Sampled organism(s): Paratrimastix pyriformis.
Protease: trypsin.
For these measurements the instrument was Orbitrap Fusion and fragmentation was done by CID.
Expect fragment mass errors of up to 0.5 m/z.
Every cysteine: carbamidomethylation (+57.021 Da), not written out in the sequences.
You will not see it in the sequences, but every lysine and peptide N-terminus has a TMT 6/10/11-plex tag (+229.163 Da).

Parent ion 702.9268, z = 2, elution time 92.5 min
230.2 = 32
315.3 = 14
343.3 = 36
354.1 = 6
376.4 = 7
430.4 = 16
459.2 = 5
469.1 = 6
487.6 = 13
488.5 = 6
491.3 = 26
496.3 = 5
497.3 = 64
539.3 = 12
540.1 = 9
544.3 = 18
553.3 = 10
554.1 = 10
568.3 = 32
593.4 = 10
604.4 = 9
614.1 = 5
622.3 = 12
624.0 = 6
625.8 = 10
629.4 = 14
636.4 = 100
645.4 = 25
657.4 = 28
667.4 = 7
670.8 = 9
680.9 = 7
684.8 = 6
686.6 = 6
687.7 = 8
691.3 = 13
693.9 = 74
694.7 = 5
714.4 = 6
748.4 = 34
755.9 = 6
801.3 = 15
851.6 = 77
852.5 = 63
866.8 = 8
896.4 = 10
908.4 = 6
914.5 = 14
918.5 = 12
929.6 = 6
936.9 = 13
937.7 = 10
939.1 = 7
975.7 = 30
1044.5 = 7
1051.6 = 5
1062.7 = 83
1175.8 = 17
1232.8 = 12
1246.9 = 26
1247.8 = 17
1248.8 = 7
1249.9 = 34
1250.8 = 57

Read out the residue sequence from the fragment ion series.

The precursor at m/z 702.9268, charge 2+, has a neutral mass of 1403.839 Da.

y ions read from the C-terminal end; the starting point is water plus a proton (19.018):
y2 491.3: +472.3 = a gap that could be D + K(+229.16)
y3 604.4: +113.1 = L/I
y5 748.4: +144.0 = a gap that could be G + S
y7 918.5: +170.1 = a gap that could be A + V, or G + L/I
y9 1062.7: +144.2 = a gap that could be G + S
From the final y ion to the full peptide (MH+): 342.1 = L/I with the terminal +229.16

b ions read from the N-terminal end; the starting point is a proton (1.007):
b1 343.3: +342.3 = L/I with the terminal +229.16
b2 430.4: +87.1 = S
b(n) 544.3: +113.9 = maybe N, or G + G
b(n) 657.4: +113.1 = L/I
b(n) 714.4: +57.0 = G
b(n) 801.3: +86.9 = S
b(n) 914.5: +113.2 = L/I
MH+ less water exceeds the last b ion by 472.3, corresponding to a gap that could be D + K(+229.16)

The complement of y 918.5 lies 57.0 from b 430.4: G
The complement of y 918.5 lies 56.9 from b 544.3: G

That gives LSGGLGSL[472.3]; these steps do not settle the rest. Read L as L or I.

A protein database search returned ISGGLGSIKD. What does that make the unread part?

K[TMT6plex]D weighs 472.285, for the gap of 472.3.
Peptide mass: 1403.839 Da (calculated).

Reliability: 0.99
Peaks accounted for: a1+ 315.3 | b1+ 343.3 | b2+ 430.4 | a3+ 459.2 | y2+ 491.3 | b4+ 544.3 | y3+ 604.4 | a5+ 629.4 | b9++ 636.4 | b5+ 657.4 | prec-H2O++ 693.9 | b6+ 714.4 | y5+ 748.4 | b7+ 801.3 | b8+ 914.5 | y7+ 918.5 | y9-H2O+ 1044.5 | y9+ 1062.7